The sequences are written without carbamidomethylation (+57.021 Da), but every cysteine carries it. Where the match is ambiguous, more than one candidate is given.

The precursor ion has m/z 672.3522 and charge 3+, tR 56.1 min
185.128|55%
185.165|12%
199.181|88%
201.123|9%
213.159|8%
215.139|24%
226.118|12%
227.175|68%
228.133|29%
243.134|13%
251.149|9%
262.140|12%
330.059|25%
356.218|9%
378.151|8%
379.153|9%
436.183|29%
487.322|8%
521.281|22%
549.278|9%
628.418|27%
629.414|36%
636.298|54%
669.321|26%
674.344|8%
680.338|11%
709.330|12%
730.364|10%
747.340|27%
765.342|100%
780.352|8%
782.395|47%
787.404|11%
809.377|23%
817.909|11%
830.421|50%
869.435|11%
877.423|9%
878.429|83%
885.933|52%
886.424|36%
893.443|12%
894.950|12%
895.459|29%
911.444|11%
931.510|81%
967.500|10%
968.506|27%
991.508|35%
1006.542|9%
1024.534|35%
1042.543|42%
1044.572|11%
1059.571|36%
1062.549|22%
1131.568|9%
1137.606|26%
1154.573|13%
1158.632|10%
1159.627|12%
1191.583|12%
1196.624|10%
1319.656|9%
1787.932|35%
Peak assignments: int(AL) at 185.128; a2 at 199.181; int(SL) at 201.123; int(LE-CO) at 215.139; b2 at 227.175; int(LE) at 243.134; b3 at 356.218; y3 at 436.183; y4 at 549.278; y5 at 636.298; int(PDKQEA) at 669.321; y6-H2O at 747.340; y6 at 765.342; y14(2+) at 830.421; y7 at 878.429; y15-H2O(2+) at 885.933; y15-NH3(2+) at 886.424; y15(2+) at 894.950; y8 at 991.508; b9 at 1024.534; y9 at 1062.549; b10 at 1137.606; y10 at 1191.583; y11 at 1319.656
Best match: ILEPDKQEALIESLCEK (99%)
PTMs: only the fixed ones
Theoretical neutral mass: 2014.0293 Da
Precursor error: +2.7 ppm
Bond coverage: 11 of 16
Organism: Homo sapiens
Residues whose order the peaks leave open: P4-K6, C15-K17

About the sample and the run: organism=Homo sapiens. The sample: material: cell lysate tryptic digest; method: 1D RP UHPLC-MS/MS, 90 min gradient. Fragmentation method: HCD.